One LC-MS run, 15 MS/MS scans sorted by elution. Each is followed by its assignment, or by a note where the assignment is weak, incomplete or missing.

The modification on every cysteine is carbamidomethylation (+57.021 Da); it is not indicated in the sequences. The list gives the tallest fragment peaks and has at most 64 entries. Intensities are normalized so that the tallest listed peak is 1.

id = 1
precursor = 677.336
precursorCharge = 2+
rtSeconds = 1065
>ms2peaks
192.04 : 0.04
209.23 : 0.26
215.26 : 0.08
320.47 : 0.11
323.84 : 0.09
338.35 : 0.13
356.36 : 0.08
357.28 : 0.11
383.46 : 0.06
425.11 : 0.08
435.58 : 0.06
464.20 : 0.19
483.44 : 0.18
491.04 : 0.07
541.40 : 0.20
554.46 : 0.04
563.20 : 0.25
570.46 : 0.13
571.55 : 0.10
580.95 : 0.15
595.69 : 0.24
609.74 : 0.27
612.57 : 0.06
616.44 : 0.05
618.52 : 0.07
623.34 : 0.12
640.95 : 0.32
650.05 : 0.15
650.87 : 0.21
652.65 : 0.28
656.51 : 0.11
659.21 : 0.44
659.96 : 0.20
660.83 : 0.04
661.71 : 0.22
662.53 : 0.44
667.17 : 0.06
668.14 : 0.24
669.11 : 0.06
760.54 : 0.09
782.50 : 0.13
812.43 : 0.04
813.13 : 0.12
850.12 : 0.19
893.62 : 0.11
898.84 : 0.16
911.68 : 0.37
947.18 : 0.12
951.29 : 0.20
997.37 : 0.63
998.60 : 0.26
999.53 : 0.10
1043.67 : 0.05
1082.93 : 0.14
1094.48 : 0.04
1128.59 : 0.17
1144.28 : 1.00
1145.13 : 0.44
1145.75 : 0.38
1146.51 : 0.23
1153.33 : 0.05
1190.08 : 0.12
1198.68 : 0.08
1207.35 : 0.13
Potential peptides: unknown

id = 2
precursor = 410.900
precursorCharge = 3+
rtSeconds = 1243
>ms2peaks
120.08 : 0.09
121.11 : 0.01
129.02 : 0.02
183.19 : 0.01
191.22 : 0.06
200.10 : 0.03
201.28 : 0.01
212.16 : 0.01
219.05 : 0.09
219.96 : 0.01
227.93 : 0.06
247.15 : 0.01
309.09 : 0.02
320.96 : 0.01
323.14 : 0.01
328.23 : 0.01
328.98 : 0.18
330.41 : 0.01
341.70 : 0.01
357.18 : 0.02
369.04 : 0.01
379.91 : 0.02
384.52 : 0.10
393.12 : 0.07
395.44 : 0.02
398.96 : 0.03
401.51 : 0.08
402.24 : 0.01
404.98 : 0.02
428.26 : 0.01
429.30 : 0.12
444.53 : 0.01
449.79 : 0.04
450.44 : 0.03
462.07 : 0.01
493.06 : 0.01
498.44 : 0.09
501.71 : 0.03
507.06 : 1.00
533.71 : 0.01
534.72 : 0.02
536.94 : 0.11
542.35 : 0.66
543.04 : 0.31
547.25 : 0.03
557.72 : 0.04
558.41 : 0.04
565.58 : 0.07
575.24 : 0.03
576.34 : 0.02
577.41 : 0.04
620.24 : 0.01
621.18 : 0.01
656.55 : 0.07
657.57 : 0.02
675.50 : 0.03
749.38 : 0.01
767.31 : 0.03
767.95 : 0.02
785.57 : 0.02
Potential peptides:
#1 FANIEVKPNAK (confident, 99%)
PTMs: none | Calculated mass: 1229.6768 Da | Source protein: Uncharacterized protein (CLNEO_05940, A0A136WIT9) | Position in protein: 8-18 | Order taken from the database: V6-K7, P8-A10
Fragment ions:
507.06: y9++
542.35: y10++
543.04: b10++
328.98: y6++ or b6-H2O++
429.30: y4
384.52: y7-H2O++
120.08: F immonium
219.05: b2
498.44: b9-H2O++ or y9-NH3++
401.51: b7++
656.55: y6
191.22: a2
449.79: y8++
575.24: b5
200.10: y2-H2O
785.57: y7
657.57: y6 isotope

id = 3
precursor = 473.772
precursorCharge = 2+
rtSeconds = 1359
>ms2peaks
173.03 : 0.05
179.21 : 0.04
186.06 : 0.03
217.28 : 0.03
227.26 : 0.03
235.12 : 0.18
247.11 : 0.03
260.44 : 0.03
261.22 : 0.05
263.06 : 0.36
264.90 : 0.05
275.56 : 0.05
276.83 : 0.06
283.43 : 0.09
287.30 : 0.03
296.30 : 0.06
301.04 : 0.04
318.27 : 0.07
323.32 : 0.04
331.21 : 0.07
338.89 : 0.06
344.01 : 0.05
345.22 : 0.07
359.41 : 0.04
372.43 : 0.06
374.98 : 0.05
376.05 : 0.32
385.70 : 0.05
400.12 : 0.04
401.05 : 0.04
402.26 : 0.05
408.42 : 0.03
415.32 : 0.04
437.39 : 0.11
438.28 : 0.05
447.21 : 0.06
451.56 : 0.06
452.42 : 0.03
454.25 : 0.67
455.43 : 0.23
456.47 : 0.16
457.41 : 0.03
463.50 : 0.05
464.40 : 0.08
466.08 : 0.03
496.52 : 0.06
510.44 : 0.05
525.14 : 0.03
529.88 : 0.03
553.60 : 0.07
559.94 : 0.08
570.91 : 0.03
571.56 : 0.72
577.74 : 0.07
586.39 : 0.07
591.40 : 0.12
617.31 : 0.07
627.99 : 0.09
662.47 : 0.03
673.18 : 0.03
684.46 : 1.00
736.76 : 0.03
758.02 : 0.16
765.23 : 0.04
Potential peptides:
#1 VYLVPGNGK (doubtful, 35%)
Fragment ions:
684.46: y7
571.56: y6
263.06: b2
376.05: b3
235.12: a2
318.27: y3

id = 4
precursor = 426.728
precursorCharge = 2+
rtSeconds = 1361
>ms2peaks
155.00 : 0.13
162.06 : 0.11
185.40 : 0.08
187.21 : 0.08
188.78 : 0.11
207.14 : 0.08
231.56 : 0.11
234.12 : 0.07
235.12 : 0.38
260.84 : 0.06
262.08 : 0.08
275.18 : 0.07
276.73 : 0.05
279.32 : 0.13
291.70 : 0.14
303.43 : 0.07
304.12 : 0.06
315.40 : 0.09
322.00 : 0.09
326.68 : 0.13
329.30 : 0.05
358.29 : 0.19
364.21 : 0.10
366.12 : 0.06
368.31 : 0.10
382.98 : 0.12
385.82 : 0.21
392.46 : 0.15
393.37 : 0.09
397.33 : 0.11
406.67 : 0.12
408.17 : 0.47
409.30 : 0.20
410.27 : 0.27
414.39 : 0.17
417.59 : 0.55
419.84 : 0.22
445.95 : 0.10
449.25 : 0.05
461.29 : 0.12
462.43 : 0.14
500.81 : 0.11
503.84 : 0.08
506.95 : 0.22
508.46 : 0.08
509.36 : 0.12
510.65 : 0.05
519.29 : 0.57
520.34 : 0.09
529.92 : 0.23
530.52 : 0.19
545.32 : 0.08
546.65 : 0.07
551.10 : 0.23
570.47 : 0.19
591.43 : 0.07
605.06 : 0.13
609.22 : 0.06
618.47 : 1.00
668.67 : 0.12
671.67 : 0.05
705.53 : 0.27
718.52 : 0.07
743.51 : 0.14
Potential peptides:
#1 FSVGDTVK (tentative, 55%)
Fragment ions:
618.47: y6
519.29: y5
417.59: prec-H2O++
235.12: b2
705.53: y7
462.43: y4
520.34: y5 isotope
207.14: a2
329.30: y3-H2O

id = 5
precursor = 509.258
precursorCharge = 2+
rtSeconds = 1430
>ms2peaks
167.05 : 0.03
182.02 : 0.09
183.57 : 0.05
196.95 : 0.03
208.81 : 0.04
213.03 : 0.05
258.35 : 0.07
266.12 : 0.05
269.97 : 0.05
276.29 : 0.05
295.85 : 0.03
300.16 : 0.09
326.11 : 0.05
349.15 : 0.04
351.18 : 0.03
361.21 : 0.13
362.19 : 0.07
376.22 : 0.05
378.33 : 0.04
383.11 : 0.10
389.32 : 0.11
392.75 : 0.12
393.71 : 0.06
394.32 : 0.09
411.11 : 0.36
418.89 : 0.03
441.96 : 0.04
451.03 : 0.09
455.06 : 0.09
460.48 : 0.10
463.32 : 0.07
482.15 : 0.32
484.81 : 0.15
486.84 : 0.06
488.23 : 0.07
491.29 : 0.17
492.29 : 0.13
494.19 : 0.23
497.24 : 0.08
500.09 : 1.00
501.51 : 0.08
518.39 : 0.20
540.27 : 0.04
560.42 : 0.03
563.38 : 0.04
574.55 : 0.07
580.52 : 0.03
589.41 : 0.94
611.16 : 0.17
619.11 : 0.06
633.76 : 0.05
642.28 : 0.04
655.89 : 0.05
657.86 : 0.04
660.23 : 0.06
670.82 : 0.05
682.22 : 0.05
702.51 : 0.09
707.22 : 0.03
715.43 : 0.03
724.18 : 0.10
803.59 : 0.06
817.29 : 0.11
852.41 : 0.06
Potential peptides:
#1 EADIAELEK (fairly confident, 95%)
PTMs: none | Calculated mass: 1016.5026 Da | Order taken from the database: E1-D3, E8-K9
Fragment ions:
500.09: prec-H2O++
589.41: y5
518.39: y4
389.32: y3
702.51: y6
276.29: y2

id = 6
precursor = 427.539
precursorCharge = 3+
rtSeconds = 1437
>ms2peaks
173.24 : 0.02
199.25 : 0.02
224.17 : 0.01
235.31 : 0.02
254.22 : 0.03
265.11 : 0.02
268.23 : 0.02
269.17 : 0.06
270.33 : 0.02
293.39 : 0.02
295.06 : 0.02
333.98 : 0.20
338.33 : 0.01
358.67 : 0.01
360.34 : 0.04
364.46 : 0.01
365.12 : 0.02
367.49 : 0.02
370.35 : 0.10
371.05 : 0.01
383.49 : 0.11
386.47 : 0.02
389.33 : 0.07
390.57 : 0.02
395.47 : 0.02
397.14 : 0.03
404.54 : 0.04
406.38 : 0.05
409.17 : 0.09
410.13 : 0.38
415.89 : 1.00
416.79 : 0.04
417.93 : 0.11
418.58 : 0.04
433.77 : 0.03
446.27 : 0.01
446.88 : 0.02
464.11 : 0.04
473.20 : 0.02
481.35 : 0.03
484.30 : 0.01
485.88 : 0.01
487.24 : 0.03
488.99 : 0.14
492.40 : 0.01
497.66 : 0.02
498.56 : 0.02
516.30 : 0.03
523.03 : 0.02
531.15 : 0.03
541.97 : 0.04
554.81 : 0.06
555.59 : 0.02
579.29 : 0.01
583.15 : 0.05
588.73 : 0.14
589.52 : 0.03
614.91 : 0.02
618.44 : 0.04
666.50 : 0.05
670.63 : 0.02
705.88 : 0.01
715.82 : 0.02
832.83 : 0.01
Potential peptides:
#1 DGLYIADADAEK (tentative, 40%)
Fragment ions:
410.13: b8++
554.81: y10++
360.34: y7++

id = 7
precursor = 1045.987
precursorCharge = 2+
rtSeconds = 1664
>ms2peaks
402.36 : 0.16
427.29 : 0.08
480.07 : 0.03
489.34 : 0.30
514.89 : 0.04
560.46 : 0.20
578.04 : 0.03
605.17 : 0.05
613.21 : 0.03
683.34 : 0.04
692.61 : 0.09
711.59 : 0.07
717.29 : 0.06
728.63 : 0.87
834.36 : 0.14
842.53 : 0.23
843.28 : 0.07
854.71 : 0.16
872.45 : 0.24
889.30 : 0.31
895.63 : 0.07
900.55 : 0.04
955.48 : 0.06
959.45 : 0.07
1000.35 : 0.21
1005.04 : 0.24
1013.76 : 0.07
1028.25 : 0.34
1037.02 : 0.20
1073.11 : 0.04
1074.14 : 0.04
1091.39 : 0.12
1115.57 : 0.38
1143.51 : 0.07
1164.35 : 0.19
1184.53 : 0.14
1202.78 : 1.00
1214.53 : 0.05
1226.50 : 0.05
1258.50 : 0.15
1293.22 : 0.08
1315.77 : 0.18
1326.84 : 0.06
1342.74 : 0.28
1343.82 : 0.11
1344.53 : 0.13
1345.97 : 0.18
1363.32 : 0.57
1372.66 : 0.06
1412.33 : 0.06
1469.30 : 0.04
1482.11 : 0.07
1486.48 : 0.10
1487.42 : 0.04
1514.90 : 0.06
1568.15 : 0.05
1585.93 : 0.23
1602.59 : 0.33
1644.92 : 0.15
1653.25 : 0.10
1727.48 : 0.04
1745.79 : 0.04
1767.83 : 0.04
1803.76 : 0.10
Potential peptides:
#1 AWAM[Oxidation]ENGISDGTNPAASINR (confident, 98%)
PTMs: oxidation on M4 | Calculated mass: 2089.9487 Da | Source protein: Endo-1,4-beta-xylanase A (xynA1_1, A0A136WID8) | Position in protein: 1413-1432 | Order taken from the database: A1-E5, G11-T12, P14-A15, I18-R20
Fragment ions:
1202.78: y12
728.63: y7
1115.57: y11
1602.59: b16
889.30: b8
489.34: y4
872.45: b8-NH3
842.53: y8
1000.35: y10
1037.02: prec-H2O++
560.46: y5
1315.77: y13
402.36: y3
1184.53: y12-H2O
1091.39: b10
711.59: y7-NH3
959.45: b9-NH3
1372.66: y14
605.17: b5
1745.79: y17-NH3

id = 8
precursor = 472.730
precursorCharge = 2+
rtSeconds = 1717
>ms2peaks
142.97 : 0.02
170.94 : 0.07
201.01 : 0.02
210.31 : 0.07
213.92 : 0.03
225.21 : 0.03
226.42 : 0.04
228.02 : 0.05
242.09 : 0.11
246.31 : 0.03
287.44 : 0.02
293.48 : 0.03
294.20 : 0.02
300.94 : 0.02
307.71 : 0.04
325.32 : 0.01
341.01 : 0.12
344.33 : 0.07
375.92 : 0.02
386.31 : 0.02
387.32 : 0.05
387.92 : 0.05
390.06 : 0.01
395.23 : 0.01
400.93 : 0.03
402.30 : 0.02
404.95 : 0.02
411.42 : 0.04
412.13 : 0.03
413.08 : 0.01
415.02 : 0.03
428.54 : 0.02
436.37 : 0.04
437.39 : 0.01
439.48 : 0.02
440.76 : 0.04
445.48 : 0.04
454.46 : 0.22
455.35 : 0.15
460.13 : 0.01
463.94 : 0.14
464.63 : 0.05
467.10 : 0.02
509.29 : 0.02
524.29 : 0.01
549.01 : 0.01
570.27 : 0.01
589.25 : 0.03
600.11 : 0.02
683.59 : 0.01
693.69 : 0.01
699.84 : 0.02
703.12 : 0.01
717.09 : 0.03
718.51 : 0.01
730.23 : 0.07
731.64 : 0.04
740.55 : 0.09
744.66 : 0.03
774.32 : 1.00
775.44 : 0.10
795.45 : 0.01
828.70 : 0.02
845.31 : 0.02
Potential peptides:
#1 AVGFM[Oxidation]EFK (tentative, 50%)
Fragment ions:
774.32: y6
463.94: prec-H2O++
775.44: y6 isotope
170.94: b2
228.02: b3
717.09: y5

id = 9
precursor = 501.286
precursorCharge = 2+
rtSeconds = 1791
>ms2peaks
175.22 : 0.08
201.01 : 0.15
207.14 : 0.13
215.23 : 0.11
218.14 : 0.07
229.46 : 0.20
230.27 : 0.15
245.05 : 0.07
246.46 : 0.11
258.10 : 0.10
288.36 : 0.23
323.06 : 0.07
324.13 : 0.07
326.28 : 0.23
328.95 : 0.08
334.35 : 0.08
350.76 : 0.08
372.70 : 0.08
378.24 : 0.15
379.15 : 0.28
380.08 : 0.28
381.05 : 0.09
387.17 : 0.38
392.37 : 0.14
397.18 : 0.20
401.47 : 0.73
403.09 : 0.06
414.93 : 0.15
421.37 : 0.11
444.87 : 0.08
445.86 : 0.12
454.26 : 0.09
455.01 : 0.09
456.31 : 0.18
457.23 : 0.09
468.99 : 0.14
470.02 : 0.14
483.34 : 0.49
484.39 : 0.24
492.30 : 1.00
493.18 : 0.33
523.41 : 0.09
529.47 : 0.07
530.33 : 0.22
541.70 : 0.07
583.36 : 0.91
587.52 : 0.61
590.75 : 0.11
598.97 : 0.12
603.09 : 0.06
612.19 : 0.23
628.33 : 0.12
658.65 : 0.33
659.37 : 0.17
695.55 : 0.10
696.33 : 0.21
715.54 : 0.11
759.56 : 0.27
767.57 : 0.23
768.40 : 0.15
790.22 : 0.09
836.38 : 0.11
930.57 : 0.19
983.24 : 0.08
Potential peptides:
#1 EITAGEILR (confident, 99%)
PTMs: none | Calculated mass: 1000.5553 Da | Source protein: HTH-type transcriptional regulator CymR (cymR_1, A0A136WFZ3) | Position in protein: 73-81 | Order taken from the database: E1-I2
Fragment ions:
492.30: prec-H2O++
583.36: b6-H2O
401.47: y3
587.52: y5
658.65: y6
759.56: y7
326.28: b3-H2O
288.36: y2
530.33: y4
215.23: a2
175.22: y1

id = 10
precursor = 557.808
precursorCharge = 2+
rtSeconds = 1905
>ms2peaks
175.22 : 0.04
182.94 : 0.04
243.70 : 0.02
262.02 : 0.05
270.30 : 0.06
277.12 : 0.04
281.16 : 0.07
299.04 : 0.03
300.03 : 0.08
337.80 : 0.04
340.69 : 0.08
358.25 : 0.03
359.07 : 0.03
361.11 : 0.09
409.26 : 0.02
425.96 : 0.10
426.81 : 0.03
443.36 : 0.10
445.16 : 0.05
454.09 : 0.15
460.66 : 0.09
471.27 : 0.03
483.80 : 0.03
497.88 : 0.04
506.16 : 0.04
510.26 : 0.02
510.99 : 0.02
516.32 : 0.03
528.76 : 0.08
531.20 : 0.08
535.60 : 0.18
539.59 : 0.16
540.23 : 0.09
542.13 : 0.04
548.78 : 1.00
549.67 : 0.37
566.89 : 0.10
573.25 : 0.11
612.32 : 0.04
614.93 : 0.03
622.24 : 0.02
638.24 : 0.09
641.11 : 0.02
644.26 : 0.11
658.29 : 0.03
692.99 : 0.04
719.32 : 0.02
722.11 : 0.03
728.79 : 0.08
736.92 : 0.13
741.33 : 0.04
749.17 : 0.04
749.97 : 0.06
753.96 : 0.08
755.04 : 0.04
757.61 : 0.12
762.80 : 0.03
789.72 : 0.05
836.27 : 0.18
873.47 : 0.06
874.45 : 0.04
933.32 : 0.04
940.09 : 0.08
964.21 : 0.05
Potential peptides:
#1 QNDILAVVKD (leaning, 70%)
Fragment ions:
548.78: prec-H2O++
836.27: b8-NH3
454.09: b4-NH3
757.61: y7
644.26: y6
638.24: b6-NH3
361.11: y3
531.20: y5
262.02: y2
471.27: b4

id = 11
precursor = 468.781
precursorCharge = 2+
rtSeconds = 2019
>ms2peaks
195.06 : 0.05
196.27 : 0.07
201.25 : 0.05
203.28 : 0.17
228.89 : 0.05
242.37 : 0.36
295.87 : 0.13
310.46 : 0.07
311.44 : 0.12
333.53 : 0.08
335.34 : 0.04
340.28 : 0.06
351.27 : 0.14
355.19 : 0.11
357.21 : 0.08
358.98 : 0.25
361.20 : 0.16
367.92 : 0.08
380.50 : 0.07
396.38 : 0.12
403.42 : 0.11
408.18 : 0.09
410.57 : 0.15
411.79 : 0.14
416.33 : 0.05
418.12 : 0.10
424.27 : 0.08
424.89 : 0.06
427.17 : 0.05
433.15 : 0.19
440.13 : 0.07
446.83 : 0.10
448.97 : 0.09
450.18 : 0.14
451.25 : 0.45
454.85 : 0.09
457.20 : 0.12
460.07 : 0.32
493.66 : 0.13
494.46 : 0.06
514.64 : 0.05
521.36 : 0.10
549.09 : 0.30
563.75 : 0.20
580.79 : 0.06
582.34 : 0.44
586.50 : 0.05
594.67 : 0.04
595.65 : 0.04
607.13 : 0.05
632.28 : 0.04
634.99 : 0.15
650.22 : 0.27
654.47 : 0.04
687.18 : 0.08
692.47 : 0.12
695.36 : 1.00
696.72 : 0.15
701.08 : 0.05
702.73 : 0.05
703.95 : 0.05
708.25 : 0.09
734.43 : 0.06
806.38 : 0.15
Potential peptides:
#1 IQLIEHLA (leaning, 80%)
Fragment ions:
695.36: y6
451.25: b4-NH3 or y4-H2O
582.34: y5
242.37: b2
460.07: prec-H2O++
203.28: y2
355.19: b3
340.28: y3
734.43: b6

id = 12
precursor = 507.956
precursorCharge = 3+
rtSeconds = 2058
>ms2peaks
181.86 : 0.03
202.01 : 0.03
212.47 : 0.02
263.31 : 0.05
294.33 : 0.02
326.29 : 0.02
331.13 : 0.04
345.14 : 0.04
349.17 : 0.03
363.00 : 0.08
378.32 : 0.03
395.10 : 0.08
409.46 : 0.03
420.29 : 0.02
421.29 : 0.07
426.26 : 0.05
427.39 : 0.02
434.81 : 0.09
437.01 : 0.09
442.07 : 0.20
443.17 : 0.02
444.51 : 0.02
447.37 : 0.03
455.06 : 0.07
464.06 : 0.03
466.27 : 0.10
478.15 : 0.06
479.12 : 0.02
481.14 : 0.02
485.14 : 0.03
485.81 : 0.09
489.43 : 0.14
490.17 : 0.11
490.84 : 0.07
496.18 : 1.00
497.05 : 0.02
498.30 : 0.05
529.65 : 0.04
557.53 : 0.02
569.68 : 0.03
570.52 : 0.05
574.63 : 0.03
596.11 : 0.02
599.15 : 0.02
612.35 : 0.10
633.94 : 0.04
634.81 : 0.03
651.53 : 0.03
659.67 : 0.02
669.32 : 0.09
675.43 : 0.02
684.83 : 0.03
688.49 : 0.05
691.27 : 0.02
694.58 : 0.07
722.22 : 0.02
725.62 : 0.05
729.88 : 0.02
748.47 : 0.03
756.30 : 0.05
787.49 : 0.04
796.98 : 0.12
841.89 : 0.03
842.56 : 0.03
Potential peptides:
#1 KAIADILTTEGYVK (tentative, 55%)
Fragment ions:
612.35: b6
466.27: y4

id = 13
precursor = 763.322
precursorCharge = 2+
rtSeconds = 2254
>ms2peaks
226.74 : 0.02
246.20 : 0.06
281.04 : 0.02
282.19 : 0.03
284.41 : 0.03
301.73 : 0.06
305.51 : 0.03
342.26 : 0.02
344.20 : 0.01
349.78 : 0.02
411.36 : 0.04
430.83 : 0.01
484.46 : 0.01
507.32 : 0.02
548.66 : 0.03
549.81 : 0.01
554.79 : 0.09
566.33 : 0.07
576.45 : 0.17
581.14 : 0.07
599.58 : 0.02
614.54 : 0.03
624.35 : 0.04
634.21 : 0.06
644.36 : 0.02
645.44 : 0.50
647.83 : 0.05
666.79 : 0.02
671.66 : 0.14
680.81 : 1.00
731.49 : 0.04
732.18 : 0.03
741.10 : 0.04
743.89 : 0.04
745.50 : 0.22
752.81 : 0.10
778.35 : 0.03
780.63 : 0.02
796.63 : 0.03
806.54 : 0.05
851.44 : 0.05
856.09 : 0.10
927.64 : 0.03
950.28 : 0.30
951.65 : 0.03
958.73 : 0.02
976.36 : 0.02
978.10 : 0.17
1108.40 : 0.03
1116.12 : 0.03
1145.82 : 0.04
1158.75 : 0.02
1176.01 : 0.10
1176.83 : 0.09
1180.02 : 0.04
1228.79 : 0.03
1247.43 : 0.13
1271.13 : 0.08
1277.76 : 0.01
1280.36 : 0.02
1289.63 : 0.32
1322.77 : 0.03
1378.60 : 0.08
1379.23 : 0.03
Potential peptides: none found

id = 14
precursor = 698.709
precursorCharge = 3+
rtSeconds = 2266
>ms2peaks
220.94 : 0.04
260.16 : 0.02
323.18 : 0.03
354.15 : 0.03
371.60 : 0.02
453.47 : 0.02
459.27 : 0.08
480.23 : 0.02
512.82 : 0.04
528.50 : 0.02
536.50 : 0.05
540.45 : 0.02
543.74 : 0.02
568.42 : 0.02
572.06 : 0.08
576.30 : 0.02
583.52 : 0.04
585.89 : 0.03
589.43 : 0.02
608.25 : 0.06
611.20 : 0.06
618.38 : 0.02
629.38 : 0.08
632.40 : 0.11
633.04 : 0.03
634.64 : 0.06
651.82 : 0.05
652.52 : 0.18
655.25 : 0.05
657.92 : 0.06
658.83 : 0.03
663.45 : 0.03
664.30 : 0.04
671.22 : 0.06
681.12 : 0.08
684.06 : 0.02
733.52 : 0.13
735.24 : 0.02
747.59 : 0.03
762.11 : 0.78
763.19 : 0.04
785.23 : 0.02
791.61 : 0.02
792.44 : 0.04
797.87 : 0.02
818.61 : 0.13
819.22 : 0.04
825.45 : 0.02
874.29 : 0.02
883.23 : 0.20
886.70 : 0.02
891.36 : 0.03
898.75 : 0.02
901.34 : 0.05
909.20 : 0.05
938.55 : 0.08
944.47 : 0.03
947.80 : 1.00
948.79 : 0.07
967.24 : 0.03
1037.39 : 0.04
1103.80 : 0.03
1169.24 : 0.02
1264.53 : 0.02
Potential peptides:
#1 SIEEIGYYDPTKEPIVLK (confident, 98%)
PTMs: none | Calculated mass: 2093.0932 Da | Source protein: Small ribosomal subunit protein bS16 (rpsP, A0A136WEW1) | Position in protein: 33-50 | Order taken from the database: S1-I2, Y8-D9, P10-V16, L17-K18
Fragment ions:
947.80: y16++
762.11: y13++
883.23: y15++
818.61: y14++
733.52: y12++
632.40: y16+++
629.38: b6
938.55: y16-H2O++ or b8-NH3
459.27: b4
572.06: b5
651.82: y11++
792.44: b7
512.82: y9++
260.16: y2

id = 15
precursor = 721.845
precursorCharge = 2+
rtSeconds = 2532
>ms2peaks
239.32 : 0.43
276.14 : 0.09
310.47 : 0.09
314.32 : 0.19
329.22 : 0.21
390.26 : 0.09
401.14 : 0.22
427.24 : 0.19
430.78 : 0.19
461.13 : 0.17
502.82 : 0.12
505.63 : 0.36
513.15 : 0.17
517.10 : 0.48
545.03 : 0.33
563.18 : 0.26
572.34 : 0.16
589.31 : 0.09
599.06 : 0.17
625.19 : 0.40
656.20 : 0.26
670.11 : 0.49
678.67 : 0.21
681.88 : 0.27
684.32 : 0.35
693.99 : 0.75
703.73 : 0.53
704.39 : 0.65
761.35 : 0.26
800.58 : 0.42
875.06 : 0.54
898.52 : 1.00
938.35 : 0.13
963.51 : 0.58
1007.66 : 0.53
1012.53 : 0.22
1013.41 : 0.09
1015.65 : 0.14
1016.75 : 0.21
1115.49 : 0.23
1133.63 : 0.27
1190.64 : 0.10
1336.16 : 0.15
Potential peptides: unidentified

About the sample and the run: Organisms in this study: Acetobacterium wieringae and Anaerotignum neopropionicum DSM 3847. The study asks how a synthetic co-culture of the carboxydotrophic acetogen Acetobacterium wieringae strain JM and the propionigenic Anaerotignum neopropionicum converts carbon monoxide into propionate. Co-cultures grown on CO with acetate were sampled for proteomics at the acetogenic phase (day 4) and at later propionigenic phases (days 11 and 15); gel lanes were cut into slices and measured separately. Sample conditions: strain: Acetobacterium wieringae strain JM + Anaerotignum neopropionicum DSM 3847; material: cell pellet; treatment: carbon monoxide with 20 mM acetate; medium: basal medium with 1 mM formate, 0.1 g/L yeast extract, 20 mM acetate, CO/N2/CO2 (50:30:20) headspace; time: day 15; extract: SDS lysate, in-gel trypsin digest; fraction: gel slice 4. The proteins underwent trypsin digestion. Fragment spectra were generated by CID and measured on LTQ Orbitrap. Fragments were measured at unit resolution, so match them within 0.5 m/z.